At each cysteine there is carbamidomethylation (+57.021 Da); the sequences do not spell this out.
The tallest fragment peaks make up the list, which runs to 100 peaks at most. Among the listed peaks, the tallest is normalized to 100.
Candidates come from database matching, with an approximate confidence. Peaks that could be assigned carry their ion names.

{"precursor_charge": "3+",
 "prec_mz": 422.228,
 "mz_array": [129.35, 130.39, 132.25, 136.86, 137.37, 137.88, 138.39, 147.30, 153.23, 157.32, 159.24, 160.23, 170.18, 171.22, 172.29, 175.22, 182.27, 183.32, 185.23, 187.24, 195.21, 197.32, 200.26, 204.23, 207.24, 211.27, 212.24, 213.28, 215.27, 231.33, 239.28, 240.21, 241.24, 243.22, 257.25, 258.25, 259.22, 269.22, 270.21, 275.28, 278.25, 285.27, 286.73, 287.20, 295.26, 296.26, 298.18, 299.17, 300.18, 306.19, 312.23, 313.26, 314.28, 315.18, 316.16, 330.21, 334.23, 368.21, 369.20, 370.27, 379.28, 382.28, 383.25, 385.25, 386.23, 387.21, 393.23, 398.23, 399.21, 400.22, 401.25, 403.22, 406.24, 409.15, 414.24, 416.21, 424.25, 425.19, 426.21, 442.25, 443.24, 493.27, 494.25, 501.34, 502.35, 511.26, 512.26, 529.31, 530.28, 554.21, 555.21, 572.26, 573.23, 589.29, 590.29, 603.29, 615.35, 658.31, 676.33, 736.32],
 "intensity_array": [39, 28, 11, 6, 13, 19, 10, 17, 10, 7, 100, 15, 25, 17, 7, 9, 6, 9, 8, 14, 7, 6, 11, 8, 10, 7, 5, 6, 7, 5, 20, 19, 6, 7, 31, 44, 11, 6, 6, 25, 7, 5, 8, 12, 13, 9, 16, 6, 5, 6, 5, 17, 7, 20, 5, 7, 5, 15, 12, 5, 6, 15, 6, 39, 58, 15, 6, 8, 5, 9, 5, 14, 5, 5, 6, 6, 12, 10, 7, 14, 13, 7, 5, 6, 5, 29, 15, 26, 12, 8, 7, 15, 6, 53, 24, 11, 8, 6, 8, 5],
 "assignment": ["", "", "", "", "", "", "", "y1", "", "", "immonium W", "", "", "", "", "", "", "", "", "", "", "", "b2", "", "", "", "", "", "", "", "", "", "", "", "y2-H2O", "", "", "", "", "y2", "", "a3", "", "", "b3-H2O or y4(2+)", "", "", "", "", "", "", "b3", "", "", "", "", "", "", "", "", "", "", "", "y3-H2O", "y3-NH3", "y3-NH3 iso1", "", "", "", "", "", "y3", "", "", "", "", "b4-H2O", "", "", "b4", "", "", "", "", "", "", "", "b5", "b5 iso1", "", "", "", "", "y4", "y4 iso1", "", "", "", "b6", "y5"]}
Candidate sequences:
1. KALESFWQQK | very strong, 99%
Elemental formula: C59H89N15O16 | Theoretical neutral mass: 1263.6612 Da | Intensity explained: 38% | Cleavages seen: 8 of 9 | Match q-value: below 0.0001 | Source protein: 5-methyltetrahydropteroyltriglutamate--homocysteine methyltransferase (metE, Q117R7) | Species: Trichodesmium erythraeum | Neutral mass: 1263.662 Da

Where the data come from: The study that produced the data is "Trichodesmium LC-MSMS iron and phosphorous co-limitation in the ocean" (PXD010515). This one is from Trichodesmium erythraeum IMS101. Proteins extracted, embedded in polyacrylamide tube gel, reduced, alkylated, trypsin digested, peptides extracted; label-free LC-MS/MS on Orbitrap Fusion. Sample conditions: strain: IMS101. For digestion, trypsin was used. Run on Orbitrap Fusion. Fragment tolerance: 0.5 m/z.